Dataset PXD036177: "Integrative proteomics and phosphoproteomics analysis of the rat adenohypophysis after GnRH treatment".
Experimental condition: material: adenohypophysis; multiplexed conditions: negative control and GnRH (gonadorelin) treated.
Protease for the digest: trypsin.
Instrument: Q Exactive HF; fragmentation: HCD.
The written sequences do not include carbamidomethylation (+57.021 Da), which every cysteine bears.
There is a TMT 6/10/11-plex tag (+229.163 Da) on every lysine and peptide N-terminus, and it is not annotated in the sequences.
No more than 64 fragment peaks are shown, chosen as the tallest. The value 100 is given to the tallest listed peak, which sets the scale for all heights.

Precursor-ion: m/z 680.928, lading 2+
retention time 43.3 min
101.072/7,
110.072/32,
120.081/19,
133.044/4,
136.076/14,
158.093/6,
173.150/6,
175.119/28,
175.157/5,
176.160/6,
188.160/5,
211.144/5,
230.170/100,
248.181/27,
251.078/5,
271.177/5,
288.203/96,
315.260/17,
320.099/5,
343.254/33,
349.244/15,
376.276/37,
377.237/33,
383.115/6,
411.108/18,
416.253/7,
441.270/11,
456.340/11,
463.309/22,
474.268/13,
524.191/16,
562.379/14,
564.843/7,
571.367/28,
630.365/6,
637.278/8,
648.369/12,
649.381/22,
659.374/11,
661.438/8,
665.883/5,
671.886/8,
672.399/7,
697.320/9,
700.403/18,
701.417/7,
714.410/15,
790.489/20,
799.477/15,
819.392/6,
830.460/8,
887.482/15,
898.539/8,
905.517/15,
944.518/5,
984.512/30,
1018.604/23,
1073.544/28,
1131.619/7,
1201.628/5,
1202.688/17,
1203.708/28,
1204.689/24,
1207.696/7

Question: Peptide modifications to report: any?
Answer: No reportable modification.

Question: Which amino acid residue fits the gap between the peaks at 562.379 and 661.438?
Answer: Subtraction gives 99.059, which matches the residue mass of valine (V) (99.068).

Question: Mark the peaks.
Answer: 376.276 y1 +K | 463.309 y2 +S | 562.379 y3 +V | 661.438 y4 +V | 790.489 y5 +E | 905.517 y6 +D | 1018.604 y7 +I | 343.254 b1 +I | 456.340 b2 +I | 571.367 b3 +D | 700.403 b4 +E | 799.477 b5 +V | 898.539 b6 +V | 315.260 a1 | 230.170 cleaved tag

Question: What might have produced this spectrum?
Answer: IIDEVVSK
ID confidence: confident, 99%

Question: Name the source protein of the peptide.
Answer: BAG cochaperone 2 (Bag2, A0ABK0LSR0), residues 119 to 126 (shared; other genes: 1).

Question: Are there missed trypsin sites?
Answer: Missed cleavages: none.

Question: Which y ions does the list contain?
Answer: y1, y2, y3, y4, y5, y6 and y7.

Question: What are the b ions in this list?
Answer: b1, b2, b3, b4, b5 and b6.